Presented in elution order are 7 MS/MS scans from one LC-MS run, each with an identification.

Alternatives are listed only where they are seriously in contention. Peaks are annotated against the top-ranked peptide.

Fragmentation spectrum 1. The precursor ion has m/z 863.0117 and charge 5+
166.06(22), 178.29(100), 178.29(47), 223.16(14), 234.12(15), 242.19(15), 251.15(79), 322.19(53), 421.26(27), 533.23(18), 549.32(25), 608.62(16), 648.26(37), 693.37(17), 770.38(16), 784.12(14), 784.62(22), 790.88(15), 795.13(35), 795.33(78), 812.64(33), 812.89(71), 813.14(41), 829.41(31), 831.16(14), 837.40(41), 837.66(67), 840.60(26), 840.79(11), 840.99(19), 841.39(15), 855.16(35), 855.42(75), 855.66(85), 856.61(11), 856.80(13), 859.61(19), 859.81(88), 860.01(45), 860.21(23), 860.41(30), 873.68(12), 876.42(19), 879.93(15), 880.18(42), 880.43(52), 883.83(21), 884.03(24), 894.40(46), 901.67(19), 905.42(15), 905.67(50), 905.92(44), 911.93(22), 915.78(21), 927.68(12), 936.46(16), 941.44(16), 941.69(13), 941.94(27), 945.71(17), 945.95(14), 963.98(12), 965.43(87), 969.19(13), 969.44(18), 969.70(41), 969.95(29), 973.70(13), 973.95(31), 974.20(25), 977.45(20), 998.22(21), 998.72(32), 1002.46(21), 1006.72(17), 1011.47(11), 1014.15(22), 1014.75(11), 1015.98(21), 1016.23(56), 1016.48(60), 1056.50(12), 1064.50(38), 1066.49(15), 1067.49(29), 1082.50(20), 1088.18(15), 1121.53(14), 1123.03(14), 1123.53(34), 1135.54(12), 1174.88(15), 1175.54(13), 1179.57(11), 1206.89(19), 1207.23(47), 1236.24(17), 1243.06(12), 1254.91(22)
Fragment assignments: y4+ 533.23, y5+ 648.26, y6+ 795.33, y7+ 894.40, y8+ 965.43, y9+ 1064.50, y10+ 1135.54, y16++ 911.93, y17++ 977.45, y26+++ 1011.47, y28+++ 1088.18, y31+++ 1206.89, y33+++ 1254.91, b2+ 251.15, b3+ 322.19, b4+ 421.26, b5+ 549.32, b7+ 693.37, b18++ 1002.46, b19++ 1066.49, b20++ 1123.03, b21++ 1179.57, y14-H2O++ 790.88, a2+ 223.16, prec-NH3^5 859.61, prec-NH3^5 M+1 859.81, prec-NH3^5 M+2 860.01, prec-NH3^5 M+3 860.21, b20++ M+1 1123.53, y31+++ M+1 1207.23
Peptide: IHAVQGSPC[Carbamidomethyl]VETC[Carbamidomethyl]QHALDQLIMHSQPTHAVAVFDDENR
Confidence in the match: 98%
Precursor neutral mass: 4310.022 Da; Order taken from the database: I1-H2, G6-S7, P8-V10, E11-T12, C13-D18, H23-H28, D35-R38

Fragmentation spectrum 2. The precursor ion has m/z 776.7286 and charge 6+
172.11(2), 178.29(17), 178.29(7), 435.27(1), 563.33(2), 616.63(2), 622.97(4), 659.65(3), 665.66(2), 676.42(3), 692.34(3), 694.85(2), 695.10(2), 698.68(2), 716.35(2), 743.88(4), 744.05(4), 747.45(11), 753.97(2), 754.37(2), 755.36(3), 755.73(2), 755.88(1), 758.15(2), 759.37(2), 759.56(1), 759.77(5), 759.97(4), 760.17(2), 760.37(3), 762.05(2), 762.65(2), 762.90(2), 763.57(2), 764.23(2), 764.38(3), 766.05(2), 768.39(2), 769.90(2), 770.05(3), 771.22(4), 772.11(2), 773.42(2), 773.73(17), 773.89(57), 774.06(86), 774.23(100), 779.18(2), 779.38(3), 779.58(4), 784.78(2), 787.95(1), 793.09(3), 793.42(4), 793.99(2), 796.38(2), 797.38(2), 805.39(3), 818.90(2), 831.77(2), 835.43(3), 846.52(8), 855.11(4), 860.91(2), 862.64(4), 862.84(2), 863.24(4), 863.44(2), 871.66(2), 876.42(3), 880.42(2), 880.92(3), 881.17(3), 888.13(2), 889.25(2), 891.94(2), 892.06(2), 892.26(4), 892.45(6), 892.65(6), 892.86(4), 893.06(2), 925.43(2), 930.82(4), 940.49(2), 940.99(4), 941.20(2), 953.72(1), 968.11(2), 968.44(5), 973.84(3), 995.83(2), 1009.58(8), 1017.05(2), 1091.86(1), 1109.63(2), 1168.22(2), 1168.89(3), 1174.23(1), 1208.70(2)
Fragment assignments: y3+ 435.27, y4+ 563.33, y5+ 676.42, y6+ 747.45, y7+ 846.52, y8+ 1009.58, y16++ 940.49, y20+++ 793.09, y22+++ 855.11, y23+++ 888.13, y24+++ 930.82, b14++ 805.39, b20+++ 760.37, b12-H2O++ 692.34, b14-H2O++ 796.38, b15-NH3++ 860.91, a2+ 172.11, prec-H2O^6 773.73, prec-NH3^6 773.89, prec-NH3^6 M+1 774.06, prec-NH3^6 M+2 774.23, y20+++ M+1 793.42, y16++ M+1 940.99
Peptide: QAFHDASFMLRPAHQQQVADILRDPEASENDKYVALQFLR
Confidence in the match: 90%
Precursor neutral mass: 4654.328 Da; Order taken from the database: Q1-H14, A19-D20, I21-D24, P25-K32, F38-R40

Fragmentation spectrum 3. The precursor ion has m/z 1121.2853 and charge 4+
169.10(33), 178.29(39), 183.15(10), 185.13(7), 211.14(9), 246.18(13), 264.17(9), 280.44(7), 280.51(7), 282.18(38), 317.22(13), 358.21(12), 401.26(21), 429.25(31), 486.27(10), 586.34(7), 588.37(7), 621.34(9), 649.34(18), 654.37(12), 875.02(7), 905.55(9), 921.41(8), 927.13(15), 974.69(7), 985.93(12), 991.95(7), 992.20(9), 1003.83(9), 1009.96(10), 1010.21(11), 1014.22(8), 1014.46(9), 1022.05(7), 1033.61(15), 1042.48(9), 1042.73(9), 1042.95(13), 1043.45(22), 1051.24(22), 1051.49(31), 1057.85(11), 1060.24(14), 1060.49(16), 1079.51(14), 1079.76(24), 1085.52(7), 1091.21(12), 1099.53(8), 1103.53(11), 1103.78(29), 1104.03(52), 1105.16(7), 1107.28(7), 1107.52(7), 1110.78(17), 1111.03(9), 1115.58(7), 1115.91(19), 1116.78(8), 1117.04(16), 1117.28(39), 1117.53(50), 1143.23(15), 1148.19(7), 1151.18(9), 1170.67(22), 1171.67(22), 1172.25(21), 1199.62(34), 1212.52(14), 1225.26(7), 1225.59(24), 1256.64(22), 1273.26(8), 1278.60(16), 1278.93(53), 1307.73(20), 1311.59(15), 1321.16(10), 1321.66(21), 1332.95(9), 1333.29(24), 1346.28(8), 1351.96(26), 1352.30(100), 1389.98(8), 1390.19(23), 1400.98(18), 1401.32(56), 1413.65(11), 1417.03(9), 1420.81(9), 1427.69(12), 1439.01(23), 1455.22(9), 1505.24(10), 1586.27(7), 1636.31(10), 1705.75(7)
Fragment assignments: y2+ 246.18, y3+ 317.22, y6+ 588.37, y9+ 905.55, y10+ 1033.61, y11+ 1170.67, y12+ 1307.73, y12++ 654.37, y13+ 1420.81, y18++ 1022.05, y21++ 1199.62, y22++ 1256.64, y23++ 1321.16, y27++ 1586.27, y27+++ 1057.85, y32+++ 1225.26, y33+++ 1278.60, y34+++ 1332.95, y35+++ 1351.96, y36+++ 1400.98, y38++++ 1103.53, b2+ 169.10, b3+ 282.18, b4+ 429.25, b5+ 486.27, b6+ 649.34, b11+ 1212.52, b12+ 1311.59, b16++ 921.41, b17++ 985.93, b18++ 1042.95, b3-H2O+ 264.17, a4+ 401.26, a6+ 621.34, prec-H2O++++ 1116.78, prec-NH3++++ 1117.04, internal PLF 358.21, b18++ M+1 1043.45, y38++++ M+1 1103.78, y38++++ M+2 1104.03, prec-NH3++++ M+1 1117.28, prec-NH3++++ M+2 1117.53, y11+ M+1 1171.67, y32+++ M+1 1225.59, y33+++ M+1 1278.93, y23++ M+1 1321.66, y34+++ M+1 1333.29, y35+++ M+1 1352.30, y36+++ M+1 1401.32
Peptide: APLFGYC[Carbamidomethyl]C[Carbamidomethyl]SGVVYTEHENPEETMYQVLHHQFVASALAVK
Confidence in the match: 99%
Precursor neutral mass: 4481.112 Da; Order taken from the database: C8-V11, Y13-H16, P19-E21, T22-V26, F31-A33, S34-L36, V38-K39

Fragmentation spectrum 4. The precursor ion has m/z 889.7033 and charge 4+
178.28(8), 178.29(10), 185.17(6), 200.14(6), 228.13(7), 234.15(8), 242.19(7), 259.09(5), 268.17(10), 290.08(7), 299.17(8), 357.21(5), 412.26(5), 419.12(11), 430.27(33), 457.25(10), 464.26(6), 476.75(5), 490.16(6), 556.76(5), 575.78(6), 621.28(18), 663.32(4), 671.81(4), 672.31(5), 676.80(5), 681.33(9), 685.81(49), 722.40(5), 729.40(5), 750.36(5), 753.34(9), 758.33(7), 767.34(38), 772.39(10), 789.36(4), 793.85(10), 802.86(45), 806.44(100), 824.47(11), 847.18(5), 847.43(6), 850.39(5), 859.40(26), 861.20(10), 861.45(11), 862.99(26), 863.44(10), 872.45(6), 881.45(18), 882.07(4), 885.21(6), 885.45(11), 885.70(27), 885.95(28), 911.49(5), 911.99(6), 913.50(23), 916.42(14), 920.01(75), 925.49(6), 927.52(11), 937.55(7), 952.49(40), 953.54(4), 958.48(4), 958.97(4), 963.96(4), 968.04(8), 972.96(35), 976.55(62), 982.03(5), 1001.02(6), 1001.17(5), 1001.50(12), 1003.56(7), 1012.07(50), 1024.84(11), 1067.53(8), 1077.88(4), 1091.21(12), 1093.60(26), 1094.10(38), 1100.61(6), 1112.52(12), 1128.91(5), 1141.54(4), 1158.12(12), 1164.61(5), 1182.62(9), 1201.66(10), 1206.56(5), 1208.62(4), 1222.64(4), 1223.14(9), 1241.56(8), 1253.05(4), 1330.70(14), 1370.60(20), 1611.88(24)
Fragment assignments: y2+ 234.15, y4+ 430.27, y8+ 824.47, y9+ 937.55, y10+ 1100.61, y11+ 1201.66, y12+ 1330.70, y13++ 722.40, y15+ 1611.88, y15++ 806.44, y16++ 862.99, y17++ 920.01, y18++ 976.55, y19++ 1012.07, y20++ 1093.60, y20+++ 729.40, y21++ 1158.12, y22++ 1222.64, b8+ 681.33, b10+ 881.45, b11+ 952.49, b11++ 476.75, b12+ 1112.52, b12++ 556.76, b13+ 1241.56, b13++ 621.28, b14+ 1370.60, b14++ 685.81, b15++ 767.34, b16++ 802.86, b17++ 859.40, b18++ 916.42, b19++ 972.96, y4-H2O+ 412.26, y17-NH3++ 911.49, y18-NH3++ 968.04, y19-NH3++ 1003.56, b8-H2O+ 663.32, b9-H2O+ 750.36, b10-H2O+ 863.44, b14-H2O++ 676.80, b15-H2O++ 758.33, b16-H2O++ 793.85, b17-H2O++ 850.39, b19-H2O++ 963.96, prec-H2O++++ 885.21, prec-NH3++++ 885.45, internal LN-CO 200.14, internal LN 228.13, internal EE 259.09, internal C[Carbamidomethyl]E 290.08, internal ALN 299.17, internal C[Carbamidomethyl]EE 419.12, internal AC[Carbamidomethyl]EE 490.16, prec-NH3++++ M+1 885.70, prec-NH3++++ M+2 885.95, y17-NH3++ M+1 911.99, y20++ M+1 1094.10, y22++ M+1 1223.14
Peptide: AGASGHSISLAC[Carbamidomethyl]EEYALNLPAIETYIGHSIPVSK
Confidence in the match: 99%
Precursor neutral mass: 3554.784 Da; Order taken from the database: A1-I8, S9-L10, P20-A21, G27-I30, P31-V32, S33-K34

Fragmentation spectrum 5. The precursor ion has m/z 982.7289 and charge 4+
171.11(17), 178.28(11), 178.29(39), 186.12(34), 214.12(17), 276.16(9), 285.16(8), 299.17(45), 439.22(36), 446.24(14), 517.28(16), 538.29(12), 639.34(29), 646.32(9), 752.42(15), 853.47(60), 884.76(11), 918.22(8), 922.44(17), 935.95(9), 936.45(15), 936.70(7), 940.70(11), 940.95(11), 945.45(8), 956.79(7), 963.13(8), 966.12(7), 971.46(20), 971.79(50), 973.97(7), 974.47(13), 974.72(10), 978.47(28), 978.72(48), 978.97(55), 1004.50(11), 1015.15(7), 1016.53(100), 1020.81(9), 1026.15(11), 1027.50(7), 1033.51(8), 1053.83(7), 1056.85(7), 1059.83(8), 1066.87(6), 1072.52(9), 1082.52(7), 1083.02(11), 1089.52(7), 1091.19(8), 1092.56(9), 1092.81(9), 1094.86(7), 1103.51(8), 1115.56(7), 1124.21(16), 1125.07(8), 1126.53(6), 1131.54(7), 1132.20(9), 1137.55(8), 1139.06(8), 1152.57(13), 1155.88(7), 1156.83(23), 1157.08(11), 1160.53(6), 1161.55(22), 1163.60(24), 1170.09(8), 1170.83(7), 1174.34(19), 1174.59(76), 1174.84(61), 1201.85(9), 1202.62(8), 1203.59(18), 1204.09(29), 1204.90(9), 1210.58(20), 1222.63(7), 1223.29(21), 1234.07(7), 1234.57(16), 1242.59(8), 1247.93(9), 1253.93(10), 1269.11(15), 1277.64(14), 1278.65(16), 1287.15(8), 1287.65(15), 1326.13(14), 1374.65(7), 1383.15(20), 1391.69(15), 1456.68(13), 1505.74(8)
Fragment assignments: y2+ 276.16, y3+ 439.22, y4+ 538.29, y5+ 639.34, y6+ 752.42, y7+ 853.47, y8+ 1016.53, y9+ 1163.60, y10+ 1277.64, y11+ 1391.69, y21++ 1287.15, y28+++ 1094.86, y30+++ 1161.55, y31+++ 1210.58, b2+ 171.11, b3+ 299.17, b4+ 446.24, b5+ 517.28, b6+ 646.32, b20++ 1082.52, b21++ 1139.06, b22++ 1203.59, b23++ 1269.11, b24++ 1326.13, b25++ 1383.15, b25+++ 922.44, b26++ 1456.68, b26+++ 971.46, y11-NH3+ 1374.65, prec-NH3++++ 978.47, b26+++ M+1 971.79, prec-NH3++++ M+1 978.72, prec-NH3++++ M+2 978.97, b20++ M+1 1083.02, b22++ M+1 1204.09, y10+ M+1 1278.65, y21++ M+1 1287.65
Peptide: GLQFAEDASPMAHPIRPDMVIEMNNFYTLTVYEK
Confidence in the match: 99%
Precursor neutral mass: 3926.886 Da; Order taken from the database: G1-L2, D7-H13, P14-V20, E33-K34

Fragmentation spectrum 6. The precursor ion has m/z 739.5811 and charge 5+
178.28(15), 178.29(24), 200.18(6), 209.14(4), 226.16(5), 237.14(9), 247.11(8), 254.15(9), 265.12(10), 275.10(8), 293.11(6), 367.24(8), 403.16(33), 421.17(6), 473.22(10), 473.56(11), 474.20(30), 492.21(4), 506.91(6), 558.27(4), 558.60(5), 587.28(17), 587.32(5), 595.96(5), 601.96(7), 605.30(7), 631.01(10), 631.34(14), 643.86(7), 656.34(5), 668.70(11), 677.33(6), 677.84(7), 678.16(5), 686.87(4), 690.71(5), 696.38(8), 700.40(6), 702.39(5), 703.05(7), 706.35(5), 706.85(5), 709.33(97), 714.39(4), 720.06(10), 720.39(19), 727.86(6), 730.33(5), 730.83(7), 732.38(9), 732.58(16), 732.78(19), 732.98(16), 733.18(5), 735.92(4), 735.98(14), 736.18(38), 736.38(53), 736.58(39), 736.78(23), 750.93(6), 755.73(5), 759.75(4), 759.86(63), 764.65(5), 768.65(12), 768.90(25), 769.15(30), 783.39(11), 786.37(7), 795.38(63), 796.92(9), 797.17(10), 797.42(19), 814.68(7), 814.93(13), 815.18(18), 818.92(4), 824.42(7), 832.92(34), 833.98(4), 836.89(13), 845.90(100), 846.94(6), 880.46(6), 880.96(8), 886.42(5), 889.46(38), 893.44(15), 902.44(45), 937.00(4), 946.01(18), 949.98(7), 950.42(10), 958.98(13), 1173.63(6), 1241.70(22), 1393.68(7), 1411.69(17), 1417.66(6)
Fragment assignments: y8+ 950.42, y12+ 1417.66, y12++ 709.33, y12+++ 473.22, y13++ 759.86, y13+++ 506.91, y14++ 795.38, y15++ 845.90, y16++ 902.44, y16+++ 601.96, y17++ 958.98, b2+ 293.11, b3+ 421.17, b4+ 492.21, b5+ 605.30, b12+ 1411.69, b12++ 706.35, b14++ 783.39, b15++ 832.92, b16++ 889.46, b17++ 946.01, y8-CH4SO+ 886.42, y12-CH4SO++ 677.33, y13-CH4SO++ 727.86, y14-H2O++ 786.37, y15-H2O++ 836.89, y16-H2O++ 893.44, y17-H2O++ 949.98, b2-H2O+ 275.10, b3-H2O+ 403.16, b4-H2O+ 474.20, b5-H2O+ 587.28, b12-H2O+ 1393.68, b16-H2O++ 880.46, b17-H2O++ 937.00, a2+ 265.12, prec-H2O^5 735.98, prec-NH3^5 736.18, internal HV-CO 209.14, internal HV 237.14, internal VPG 254.15, internal PGVL 367.24, y12+++ M+1 473.56, y12-CH4SO++ M+1 677.84, b12++ M+1 706.85, prec-NH3^5 M+1 736.38, prec-NH3^5 M+2 736.58, prec-NH3^5 M+3 736.78, b16-H2O++ M+1 880.96
Peptide: EYQAIEQLAEHVPGVLLLTATPEQLGM[Oxidation]ESHFAR
Confidence in the match: 90%
Precursor neutral mass: 3692.869 Da; Order taken from the database: E1-Y2, E6-V12, P13-G14, P22-L25, G26-R33

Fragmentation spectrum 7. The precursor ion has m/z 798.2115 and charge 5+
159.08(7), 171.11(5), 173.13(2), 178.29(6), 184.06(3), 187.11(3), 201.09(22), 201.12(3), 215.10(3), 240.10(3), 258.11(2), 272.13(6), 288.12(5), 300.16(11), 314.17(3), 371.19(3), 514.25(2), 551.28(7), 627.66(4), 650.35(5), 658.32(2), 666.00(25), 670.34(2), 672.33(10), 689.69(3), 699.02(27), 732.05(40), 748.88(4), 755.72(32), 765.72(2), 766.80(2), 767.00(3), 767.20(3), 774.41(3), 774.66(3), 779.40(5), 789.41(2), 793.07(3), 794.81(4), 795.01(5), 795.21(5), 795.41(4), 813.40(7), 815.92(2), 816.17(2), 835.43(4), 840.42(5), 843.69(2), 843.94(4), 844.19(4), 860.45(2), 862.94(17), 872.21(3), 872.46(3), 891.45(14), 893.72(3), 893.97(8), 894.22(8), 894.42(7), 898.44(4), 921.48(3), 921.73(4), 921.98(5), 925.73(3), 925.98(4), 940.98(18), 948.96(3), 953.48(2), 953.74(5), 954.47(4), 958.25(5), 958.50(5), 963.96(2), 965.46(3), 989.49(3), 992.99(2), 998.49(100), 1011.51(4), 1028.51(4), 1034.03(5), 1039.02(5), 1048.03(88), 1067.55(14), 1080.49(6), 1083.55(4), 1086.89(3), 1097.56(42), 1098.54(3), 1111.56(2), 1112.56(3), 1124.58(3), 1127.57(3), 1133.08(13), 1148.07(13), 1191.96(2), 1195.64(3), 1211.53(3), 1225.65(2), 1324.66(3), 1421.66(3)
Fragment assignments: y5+ 551.28, y6+ 650.35, y7+ 779.40, y8+ 894.42, y9+ 965.46, y10+ 1080.49, y11+ 1211.53, y13+ 1421.66, y17++ 963.96, y29+++ 1086.89, y30+++ 1124.58, b2+ 159.08, b3+ 288.12, b11-NH3+ 1111.56, prec-NH3^5 794.81, prec-NH3^5 M+1 795.01, prec-NH3^5 M+2 795.21, prec-NH3^5 M+3 795.41, b11-NH3+ M+1 1112.56
Peptide: SAEQSLINLATDHLDLLLIHRPDPLMDADEVADAFK
Confidence in the match: 90%
Precursor neutral mass: 3986.021 Da; Order taken from the database: S1-A2, Q4-L6, N8-I19, H20-D23, P24-L25, A32-K36

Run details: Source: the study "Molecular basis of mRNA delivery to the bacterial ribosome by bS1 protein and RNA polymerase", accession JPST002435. Sample source (organism): Escherichia coli. Sample details: fraction: peptide SEC fraction 5. For digestion, trypsin was used. For these measurements the instrument was Orbitrap Fusion Lumos and fragmentation was done by HCD.